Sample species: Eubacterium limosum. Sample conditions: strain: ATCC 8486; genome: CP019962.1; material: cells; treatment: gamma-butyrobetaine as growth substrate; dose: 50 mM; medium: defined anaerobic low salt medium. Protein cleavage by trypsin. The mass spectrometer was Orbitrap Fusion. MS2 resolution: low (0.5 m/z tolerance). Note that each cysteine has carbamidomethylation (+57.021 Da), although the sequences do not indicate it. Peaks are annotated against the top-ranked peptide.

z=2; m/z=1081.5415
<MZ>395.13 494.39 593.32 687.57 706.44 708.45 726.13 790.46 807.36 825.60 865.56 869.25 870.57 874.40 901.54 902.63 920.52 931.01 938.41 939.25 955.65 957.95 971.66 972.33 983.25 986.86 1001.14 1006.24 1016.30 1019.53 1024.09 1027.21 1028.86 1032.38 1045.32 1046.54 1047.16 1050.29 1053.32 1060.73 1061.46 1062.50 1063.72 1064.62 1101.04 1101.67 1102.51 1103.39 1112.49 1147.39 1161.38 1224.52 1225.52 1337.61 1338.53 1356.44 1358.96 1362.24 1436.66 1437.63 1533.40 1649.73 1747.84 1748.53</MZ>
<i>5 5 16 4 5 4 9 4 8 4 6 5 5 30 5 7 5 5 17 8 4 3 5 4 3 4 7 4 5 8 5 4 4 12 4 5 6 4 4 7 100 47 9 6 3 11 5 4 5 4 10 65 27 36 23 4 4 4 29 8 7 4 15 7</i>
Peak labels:
* 1061.46 = y9
* 1224.52 = y10 +Y
* 1337.61 = y11 +L
* 1436.66 = y12 +V
* 1747.84 = y15 +PDV
* 874.40 = y15++
* 931.01 = y16++ +L
* 1032.38 = y18++ +DS
* 938.41 = b9
* 1101.67 = b10 +Y
* 708.45 = b7-H2O
* 807.36 = b8-H2O
* 920.52 = b9-H2O
* 939.25 = b9 iso1
* 1062.50 = y9 iso1
* 1102.51 = b10 iso1
* 1225.52 = y10 iso1
* 1338.53 = y11 iso1
* 1437.63 = y12 iso1
Matches: {"VDSLPDVVLYPSETEEIEK": "90%"}
PTMs: none
Elemental formula: C96H152N20O36
Calculated monoisotopic mass: 2161.0678 Da
Explained intensity: 65%
Bonds covered: 7 of 18
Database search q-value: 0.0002